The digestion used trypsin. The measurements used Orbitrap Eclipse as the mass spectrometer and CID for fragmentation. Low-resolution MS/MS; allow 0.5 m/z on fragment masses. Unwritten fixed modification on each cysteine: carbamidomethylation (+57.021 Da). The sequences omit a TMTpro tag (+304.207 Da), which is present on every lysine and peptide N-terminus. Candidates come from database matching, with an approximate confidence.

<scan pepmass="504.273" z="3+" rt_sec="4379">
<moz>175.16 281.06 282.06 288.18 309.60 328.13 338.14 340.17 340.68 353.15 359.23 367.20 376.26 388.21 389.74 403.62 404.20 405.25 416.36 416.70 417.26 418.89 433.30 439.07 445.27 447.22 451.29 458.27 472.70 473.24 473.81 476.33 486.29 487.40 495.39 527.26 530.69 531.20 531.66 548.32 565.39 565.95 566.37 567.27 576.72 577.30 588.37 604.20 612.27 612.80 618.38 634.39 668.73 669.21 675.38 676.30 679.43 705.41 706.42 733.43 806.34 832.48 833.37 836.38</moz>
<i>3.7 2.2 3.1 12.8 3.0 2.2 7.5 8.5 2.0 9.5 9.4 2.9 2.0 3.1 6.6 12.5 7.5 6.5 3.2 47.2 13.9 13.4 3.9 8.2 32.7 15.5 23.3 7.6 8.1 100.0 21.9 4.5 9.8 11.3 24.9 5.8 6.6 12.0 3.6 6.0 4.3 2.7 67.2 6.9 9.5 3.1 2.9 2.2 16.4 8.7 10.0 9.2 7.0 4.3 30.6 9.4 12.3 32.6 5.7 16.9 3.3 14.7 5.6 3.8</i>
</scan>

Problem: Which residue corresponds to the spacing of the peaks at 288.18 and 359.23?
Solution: Here the gap is 71.05, a match for alanine (A) with its residue mass of 71.04.

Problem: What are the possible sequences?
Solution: LSEAMGCVALR
Posterior probability: 99%

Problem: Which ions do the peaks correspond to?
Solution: [(175.16, "y1"), (288.18, "y2"), (309.60, "y5++"), (338.14, "y6++"), (359.23, "y3"), (403.62, "y7++"), (418.89, "b5++"), (447.22, "b6++"), (458.27, "y4"), (487.40, "b2-H2O"), (527.26, "b7++"), (576.72, "b8++"), (612.27, "b9++"), (618.38, "y5"), (634.39, "b3"), (675.38, "y6"), (676.30, "y6 isotope"), (705.41, "b4"), (706.42, "b4 isotope"), (806.34, "y7"), (836.38, "b5")]

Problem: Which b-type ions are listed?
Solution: b3, b4, b5, b6, b7, b8 and b9.

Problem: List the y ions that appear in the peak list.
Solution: y1, y2, y3, y4, y5, y6 and y7.

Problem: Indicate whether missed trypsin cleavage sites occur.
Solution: No missed cleavages.

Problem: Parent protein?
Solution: Acetolactate synthase (KY5_5671, A0A291QG58), residues 565 to 575; number of other genes with the same peptide: 1.